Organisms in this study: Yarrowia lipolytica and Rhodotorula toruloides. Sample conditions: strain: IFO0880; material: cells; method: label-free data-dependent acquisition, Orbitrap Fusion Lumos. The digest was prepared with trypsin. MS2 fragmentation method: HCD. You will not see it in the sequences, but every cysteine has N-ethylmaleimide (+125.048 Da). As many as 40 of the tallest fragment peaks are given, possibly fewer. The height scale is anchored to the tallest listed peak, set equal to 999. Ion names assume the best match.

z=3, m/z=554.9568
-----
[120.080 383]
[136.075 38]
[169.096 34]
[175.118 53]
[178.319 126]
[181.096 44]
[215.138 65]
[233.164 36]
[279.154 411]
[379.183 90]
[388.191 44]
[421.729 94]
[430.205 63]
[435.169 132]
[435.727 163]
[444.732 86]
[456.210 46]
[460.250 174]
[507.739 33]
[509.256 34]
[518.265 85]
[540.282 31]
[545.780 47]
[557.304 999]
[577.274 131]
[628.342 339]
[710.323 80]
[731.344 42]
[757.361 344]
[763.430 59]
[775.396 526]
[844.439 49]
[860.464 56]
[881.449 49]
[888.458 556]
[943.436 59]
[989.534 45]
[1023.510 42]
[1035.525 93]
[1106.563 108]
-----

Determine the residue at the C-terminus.
Arginine [R].

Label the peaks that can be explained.
y1 175.118 | y4 460.250 | y5 557.304 | y5++ 279.154 | y6 628.342 | y9 989.534 | b4 430.205 | b5 577.274 | b7++ 388.191 | b8 888.458 | b8++ 444.732 | b9 1035.525 | b9++ 518.265 | b10 1106.563 | y5-NH3 540.282 | b7-H2O 757.361 | b7-H2O++ 379.183 | b8-H2O++ 435.727 | b9-H2O++ 509.256 | a8 860.464 | internal-AP 169.096 | internal-TL 215.138 | immonium F 120.080

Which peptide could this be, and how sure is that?
SRADFPTLFAPPSTR, probability 0.99

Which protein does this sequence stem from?
Pterin-binding domain-containing protein (FGENESH: predicted gene_5.550, A0A0K3CBL3, Rhodotorula toruloides), residues 299 to 313; number of other genes with the same peptide: 1.

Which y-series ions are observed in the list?
y1, y4, y5, y6 and y9.

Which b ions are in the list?
b4, b5, b7, b8, b9 and b10.

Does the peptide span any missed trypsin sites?
n = 1; after R2.